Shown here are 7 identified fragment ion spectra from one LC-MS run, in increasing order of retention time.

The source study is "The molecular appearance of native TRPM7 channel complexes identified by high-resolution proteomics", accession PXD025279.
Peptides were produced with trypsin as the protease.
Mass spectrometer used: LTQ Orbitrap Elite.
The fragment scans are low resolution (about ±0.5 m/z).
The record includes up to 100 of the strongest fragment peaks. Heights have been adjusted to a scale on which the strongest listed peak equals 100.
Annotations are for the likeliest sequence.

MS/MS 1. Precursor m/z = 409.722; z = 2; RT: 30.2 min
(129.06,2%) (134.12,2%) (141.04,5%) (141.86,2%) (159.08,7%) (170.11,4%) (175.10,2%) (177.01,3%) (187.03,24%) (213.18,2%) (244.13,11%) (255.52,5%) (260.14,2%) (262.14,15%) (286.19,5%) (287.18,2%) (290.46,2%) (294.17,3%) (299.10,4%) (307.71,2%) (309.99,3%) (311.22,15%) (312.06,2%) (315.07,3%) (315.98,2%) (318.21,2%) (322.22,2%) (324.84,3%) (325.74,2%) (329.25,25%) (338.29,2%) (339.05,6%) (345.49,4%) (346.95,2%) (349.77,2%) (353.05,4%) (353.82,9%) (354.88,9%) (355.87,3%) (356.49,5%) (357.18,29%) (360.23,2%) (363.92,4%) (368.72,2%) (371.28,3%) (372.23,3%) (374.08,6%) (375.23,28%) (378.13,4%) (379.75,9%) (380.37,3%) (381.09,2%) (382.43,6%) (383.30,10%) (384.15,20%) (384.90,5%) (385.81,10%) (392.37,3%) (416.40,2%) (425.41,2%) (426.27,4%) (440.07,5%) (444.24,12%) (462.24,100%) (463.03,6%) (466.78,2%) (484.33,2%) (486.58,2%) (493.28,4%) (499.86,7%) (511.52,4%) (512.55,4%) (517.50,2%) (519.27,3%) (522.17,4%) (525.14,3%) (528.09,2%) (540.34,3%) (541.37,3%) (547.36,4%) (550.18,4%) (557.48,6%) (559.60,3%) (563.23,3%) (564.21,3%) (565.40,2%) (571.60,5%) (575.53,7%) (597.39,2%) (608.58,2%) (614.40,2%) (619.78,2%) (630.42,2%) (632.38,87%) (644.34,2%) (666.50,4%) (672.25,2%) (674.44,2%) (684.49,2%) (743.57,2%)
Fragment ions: 262.14 = y2, 375.23 = y3, 462.24 = y4, 244.13 = b2, 357.18 = b3, 444.24 = b4, 644.34 = b6, 426.27 = b4-H2O, 329.25 = a3
Peptide call: DQISLSR
Est. probability: 90%
Bonds covered: 5 of 6; Residues the ladder does not order: D1-Q2

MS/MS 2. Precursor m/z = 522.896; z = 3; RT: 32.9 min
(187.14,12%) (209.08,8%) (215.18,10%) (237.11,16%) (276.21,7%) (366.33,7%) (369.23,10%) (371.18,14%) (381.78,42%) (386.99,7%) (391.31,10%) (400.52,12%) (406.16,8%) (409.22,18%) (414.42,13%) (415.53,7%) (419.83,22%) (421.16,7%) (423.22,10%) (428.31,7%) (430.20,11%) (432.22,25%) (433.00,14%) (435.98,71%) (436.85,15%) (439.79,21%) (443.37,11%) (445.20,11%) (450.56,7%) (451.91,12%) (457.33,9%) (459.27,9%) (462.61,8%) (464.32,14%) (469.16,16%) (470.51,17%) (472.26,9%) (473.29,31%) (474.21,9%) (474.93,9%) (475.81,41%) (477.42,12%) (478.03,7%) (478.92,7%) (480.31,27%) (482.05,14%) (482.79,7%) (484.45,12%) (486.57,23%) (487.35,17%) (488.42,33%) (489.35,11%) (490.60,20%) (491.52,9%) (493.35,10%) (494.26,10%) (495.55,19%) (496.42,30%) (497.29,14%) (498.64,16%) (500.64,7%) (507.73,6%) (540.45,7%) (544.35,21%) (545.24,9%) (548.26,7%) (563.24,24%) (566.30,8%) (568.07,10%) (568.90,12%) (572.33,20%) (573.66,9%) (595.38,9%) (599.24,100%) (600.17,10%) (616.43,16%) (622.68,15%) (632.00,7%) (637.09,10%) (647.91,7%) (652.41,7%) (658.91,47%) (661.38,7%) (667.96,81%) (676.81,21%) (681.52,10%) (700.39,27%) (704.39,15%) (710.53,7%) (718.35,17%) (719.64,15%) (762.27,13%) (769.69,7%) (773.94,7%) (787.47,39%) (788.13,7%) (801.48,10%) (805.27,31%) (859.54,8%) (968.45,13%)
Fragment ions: 276.21 = y2, 435.98 = y3, 599.24 = y4, 762.27 = y5, 381.78 = y5++, 432.22 = y6++, 568.90 = y9++, 676.81 = y11++, 215.18 = b2, 704.39 = b7, 805.27 = b8, 968.45 = b9, 566.30 = b10++, 475.81 = b9-H2O++, 187.14 = a2, 436.85 = y3 iso1, 600.17 = y4 iso1
Peptide call: LTSEDSATYYC[+57.0215]TR
Est. probability: 99%
Bonds covered: 7 of 12; Source protein: Ig-like domain-containing protein (A0ABK0LGP7); Residues: 86-98; Residues the ladder does not order: L1-T2, S3-E4, D5-A7, T12-R13

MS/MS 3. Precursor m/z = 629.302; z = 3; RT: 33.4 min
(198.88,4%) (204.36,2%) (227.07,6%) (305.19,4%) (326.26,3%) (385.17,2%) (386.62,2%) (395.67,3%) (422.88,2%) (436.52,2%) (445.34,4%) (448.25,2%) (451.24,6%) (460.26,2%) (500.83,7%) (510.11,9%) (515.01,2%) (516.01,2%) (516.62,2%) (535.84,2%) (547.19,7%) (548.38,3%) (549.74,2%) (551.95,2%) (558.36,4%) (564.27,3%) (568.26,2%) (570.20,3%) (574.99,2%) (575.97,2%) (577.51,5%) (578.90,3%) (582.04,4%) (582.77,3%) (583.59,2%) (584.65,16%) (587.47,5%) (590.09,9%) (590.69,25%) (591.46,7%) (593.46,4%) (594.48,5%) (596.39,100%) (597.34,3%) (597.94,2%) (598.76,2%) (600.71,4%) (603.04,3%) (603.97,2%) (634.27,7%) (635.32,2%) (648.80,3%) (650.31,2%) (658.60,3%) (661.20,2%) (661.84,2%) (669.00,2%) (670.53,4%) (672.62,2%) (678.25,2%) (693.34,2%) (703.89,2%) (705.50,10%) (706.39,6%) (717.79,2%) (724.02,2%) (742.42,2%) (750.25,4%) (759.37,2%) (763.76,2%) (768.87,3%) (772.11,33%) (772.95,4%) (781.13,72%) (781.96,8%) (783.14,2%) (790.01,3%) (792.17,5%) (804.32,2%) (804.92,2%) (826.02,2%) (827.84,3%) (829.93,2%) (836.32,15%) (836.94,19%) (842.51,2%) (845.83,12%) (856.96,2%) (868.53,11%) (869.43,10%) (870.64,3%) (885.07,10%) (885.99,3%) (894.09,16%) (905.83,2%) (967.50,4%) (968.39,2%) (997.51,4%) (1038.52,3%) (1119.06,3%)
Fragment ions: 305.19 = y3, 705.50 = y7, 868.53 = y8, 997.51 = y9, 781.13 = y14++, 845.83 = y15++, 894.09 = y16++, 596.39 = y16+++, 326.26 = b3, 510.11 = b9++, 772.11 = y14-H2O++, 836.32 = y15-H2O++, 885.07 = y16-H2O++
Peptide call: VPEPNNHTEYASIETGK
Est. probability: 99%
Bonds covered: 7 of 16; Residues the ladder does not order: P4-T8, A11-E14, T15-K17

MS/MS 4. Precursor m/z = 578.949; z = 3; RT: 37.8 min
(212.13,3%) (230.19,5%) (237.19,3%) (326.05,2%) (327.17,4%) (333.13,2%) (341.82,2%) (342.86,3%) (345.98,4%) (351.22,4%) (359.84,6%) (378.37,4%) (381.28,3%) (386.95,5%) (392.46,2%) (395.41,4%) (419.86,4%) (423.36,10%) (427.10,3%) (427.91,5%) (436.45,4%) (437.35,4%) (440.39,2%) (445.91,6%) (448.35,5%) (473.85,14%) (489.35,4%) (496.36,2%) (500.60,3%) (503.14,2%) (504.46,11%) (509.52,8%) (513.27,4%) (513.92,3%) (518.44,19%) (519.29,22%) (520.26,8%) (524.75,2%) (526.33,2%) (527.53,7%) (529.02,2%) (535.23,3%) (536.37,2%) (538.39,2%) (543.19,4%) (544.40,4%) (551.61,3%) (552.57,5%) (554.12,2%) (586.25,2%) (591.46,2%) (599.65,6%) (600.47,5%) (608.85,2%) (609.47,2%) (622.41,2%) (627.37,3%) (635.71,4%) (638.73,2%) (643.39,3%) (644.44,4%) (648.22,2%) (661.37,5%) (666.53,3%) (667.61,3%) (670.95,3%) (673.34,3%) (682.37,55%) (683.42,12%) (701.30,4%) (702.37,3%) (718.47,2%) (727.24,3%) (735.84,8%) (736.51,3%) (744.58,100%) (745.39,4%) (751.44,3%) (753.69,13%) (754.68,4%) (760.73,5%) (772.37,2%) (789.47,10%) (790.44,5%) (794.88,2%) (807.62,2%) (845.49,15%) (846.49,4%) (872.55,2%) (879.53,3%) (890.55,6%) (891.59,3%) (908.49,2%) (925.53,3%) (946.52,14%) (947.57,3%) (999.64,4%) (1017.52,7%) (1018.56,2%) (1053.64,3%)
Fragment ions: 448.35 = y4, 519.29 = y5, 682.37 = y6, 845.49 = y7, 946.52 = y8, 473.85 = y8++, 1017.52 = y9, 753.69 = y13++, 230.19 = b2, 327.17 = b3, 718.47 = b6, 789.47 = b7, 890.55 = b8, 1053.64 = b9, 744.58 = y13-H2O++, 518.44 = b9-H2O++, 423.36 = y7++ or b4-H2O, 520.26 = y5 iso1, 683.42 = y6 iso1, 790.44 = b7 iso1, 846.49 = y7 iso1, 891.59 = b8 iso1, 947.57 = y8 iso1, 1018.56 = y9 iso1
Peptide call: TKPNNYATYYADSVK
Est. probability: 99%
Bonds covered: 8 of 14; Residues the ladder does not order: T1-K2, N4-Y6, D12-K15

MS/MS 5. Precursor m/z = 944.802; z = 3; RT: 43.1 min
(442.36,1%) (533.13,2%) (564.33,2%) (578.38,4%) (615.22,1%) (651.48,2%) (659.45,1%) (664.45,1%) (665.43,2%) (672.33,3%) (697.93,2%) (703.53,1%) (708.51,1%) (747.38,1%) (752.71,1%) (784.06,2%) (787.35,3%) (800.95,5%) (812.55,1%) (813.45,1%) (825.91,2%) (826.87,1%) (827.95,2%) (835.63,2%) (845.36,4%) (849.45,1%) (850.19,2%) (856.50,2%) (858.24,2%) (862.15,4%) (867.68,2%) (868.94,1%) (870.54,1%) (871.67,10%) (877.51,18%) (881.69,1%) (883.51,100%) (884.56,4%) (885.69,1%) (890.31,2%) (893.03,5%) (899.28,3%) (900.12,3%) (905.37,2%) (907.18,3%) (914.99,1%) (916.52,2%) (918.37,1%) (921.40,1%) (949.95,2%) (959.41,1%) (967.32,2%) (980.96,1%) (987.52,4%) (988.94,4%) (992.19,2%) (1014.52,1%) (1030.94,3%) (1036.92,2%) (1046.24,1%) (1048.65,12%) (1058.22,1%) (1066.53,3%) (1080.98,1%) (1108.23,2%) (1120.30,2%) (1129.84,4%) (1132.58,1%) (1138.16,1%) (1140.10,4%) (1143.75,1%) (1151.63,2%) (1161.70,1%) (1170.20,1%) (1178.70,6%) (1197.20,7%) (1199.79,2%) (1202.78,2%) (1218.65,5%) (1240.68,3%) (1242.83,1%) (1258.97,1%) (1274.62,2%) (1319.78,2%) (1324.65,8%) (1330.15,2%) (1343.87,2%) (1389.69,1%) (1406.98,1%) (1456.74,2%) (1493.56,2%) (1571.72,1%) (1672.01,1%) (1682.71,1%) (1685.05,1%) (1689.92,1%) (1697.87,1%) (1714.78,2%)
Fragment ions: 672.33 = y6, 787.35 = y7, 1048.65 = y9, 1218.65 = y11, 1030.94 = y19++, 1066.53 = y20++, 1140.10 = y21++, 1197.20 = y22++, 1324.65 = y25++, 883.51 = y25+++, 907.18 = y26+++, 893.03 = b18++, 916.52 = y8-H2O, 877.51 = y25-H2O+++
Peptide call: LAPASNM[+15.9949]ASQRPVSSTGINFDNPSVQK
Est. probability: 99%
Bonds covered: 10 of 26; Source protein: Nuclear receptor coactivator 5 (Ncoa5, A0A8I6AHM9); Residues: 523-549; Residues the ladder does not order: P3-S5, S9-T16, G17-I18, N19-F20, N22-K27

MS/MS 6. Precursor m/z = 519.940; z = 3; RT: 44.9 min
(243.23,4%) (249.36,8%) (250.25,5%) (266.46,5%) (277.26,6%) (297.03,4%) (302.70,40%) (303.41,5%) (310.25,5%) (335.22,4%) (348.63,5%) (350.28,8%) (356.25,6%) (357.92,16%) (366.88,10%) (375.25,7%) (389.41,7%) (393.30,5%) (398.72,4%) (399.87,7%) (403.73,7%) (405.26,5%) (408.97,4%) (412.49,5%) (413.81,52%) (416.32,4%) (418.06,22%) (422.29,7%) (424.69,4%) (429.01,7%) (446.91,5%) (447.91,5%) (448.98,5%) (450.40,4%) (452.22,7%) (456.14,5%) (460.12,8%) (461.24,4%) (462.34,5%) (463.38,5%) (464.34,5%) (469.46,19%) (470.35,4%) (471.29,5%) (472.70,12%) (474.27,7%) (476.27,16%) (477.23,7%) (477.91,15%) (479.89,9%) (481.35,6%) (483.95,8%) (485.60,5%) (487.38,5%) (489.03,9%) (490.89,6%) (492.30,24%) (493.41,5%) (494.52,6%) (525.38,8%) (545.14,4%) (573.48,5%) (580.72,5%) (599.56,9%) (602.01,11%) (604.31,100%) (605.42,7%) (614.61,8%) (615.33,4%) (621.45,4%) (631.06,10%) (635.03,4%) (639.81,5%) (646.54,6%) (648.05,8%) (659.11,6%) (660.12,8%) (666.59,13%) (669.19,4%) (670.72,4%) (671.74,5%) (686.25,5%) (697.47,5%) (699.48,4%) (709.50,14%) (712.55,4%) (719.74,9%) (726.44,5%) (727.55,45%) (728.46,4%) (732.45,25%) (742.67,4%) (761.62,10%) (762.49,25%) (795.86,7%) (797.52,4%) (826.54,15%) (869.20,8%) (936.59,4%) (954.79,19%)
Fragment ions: 393.30 = y3, 450.40 = y4, 604.31 = y6, 302.70 = y6++, 732.45 = y7, 366.88 = y7++, 472.70 = y9++, 602.01 = y13++, 666.59 = y14++, 356.25 = b3, 727.55 = b8, 826.54 = b9, 413.81 = b9++, 954.79 = b10, 477.91 = b10++, 492.30 = y10-H2O++, 709.50 = b8-H2O, 605.42 = y6 iso1, 728.46 = b8 iso1
Peptide call: LLESGGGLVQPGGSMR
Est. probability: 99%
Bonds covered: 8 of 15; Residues the ladder does not order: S4-G7, P11-G12, S14-R16

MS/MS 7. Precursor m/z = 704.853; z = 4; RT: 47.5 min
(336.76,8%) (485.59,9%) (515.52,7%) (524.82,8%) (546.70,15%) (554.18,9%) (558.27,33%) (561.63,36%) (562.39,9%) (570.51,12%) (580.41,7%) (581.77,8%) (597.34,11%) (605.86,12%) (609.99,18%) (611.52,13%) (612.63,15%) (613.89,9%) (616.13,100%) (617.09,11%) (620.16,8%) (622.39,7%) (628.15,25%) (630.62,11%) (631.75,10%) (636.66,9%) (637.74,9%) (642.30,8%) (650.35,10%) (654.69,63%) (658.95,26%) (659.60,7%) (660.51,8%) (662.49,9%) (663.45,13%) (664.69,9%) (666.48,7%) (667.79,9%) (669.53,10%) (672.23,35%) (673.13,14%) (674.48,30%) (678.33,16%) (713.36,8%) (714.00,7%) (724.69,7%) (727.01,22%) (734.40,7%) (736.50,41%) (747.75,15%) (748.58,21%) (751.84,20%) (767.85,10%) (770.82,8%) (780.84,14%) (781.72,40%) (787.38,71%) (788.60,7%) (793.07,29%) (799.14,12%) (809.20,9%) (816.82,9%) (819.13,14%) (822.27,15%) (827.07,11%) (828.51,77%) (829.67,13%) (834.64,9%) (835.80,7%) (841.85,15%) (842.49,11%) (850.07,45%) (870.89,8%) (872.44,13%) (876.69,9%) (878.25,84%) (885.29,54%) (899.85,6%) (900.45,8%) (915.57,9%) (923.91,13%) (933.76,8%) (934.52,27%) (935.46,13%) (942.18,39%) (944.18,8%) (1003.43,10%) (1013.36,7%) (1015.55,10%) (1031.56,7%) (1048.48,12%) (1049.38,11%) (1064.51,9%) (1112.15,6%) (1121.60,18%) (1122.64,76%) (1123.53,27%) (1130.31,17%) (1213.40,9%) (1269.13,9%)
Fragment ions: 558.27 = y5, 672.23 = y6, 336.76 = y6++, 787.38 = y7, 934.52 = y8, 1048.48 = y9, 660.51 = y12++, 616.13 = y17+++, 878.25 = y25+++, 554.18 = b6, 662.49 = b13++, 828.51 = b17++, 885.29 = b18++, 942.18 = b19++, 1015.55 = b20++, 1130.31 = b22++, 673.13 = y6 iso1, 935.46 = y8 iso1
Peptide call: LAPASNMASQRPVSSTGINFDNPSVQK
Est. probability: 99%
Bonds covered: 11 of 26; Source protein: Nuclear receptor coactivator 5 (Ncoa5, A0A8I6AHM9); Residues: 523-549; Residues the ladder does not order: L1-A2, P3-N6, M7-Q10, R11-V13, T16-G17, P23-K27